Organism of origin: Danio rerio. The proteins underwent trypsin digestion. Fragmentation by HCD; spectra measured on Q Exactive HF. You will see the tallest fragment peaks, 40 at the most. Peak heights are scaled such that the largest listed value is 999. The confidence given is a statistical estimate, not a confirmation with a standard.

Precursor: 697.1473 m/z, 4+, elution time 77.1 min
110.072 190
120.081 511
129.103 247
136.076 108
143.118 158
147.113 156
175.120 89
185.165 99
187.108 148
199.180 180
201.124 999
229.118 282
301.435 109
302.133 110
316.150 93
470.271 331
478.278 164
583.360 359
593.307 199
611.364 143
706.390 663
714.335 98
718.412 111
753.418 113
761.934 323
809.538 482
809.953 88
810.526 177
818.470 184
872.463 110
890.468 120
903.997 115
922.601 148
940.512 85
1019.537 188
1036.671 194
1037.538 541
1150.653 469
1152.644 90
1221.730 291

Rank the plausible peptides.
DIAVGHIPSFILSDVANNLLIISHVK [confident, 99%]

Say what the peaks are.
110.072 -> immonium H; 120.081 -> immonium F; 129.103 -> y(1)-H2O; 147.113 -> y(1); 201.124 -> a(2); 229.118 -> b(2); 302.133 -> int(SDV); 316.150 -> int(LSD); 470.271 -> y(4); 583.360 -> y(5); 593.307 -> b(6); 611.364 -> y(11)++; 706.390 -> b(7); 718.412 -> y(13)++; 753.418 -> y(14)-NH3++; 761.934 -> y(14)++; 809.538 -> y(7); 809.953 -> y(15)-NH3++; 818.470 -> y(15)++; 872.463 -> b(9)-H2O; 890.468 -> b(9); 922.601 -> y(8); 1019.537 -> b(10)-H2O; 1036.671 -> y(9); 1037.538 -> b(10); 1221.730 -> y(11)